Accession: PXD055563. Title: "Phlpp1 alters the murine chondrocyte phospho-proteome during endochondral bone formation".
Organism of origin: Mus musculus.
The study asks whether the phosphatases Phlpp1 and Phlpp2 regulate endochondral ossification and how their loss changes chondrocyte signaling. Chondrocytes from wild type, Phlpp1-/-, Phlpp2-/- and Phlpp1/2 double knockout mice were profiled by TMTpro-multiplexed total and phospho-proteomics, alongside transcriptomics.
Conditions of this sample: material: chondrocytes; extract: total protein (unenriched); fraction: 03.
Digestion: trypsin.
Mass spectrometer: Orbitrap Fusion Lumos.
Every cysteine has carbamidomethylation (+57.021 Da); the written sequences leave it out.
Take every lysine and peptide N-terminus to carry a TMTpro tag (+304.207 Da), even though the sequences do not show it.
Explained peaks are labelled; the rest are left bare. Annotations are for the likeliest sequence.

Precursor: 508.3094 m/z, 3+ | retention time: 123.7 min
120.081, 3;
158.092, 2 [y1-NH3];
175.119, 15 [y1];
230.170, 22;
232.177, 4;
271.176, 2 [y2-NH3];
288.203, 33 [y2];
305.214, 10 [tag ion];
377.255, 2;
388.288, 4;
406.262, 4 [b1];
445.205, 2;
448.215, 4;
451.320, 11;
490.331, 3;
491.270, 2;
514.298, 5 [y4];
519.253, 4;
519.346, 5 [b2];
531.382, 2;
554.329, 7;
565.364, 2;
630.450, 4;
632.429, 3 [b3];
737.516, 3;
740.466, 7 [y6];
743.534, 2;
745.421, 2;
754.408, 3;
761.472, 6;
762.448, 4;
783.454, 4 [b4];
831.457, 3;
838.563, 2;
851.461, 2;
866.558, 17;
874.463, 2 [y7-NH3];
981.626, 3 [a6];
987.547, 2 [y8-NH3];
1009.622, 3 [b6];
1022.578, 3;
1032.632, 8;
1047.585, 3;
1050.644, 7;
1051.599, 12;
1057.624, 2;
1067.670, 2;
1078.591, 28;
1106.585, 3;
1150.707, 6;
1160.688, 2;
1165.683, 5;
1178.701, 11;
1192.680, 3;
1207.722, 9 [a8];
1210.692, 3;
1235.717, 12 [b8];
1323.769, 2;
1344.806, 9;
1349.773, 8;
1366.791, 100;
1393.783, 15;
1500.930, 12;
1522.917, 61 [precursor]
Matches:
1) TLLELIPELR and a sodium ion in place of a proton (+21.982 Da), position not fixed by the fragments - good, 90%
Protein's organism: Mus musculus
Observed mass: 1521.906 Da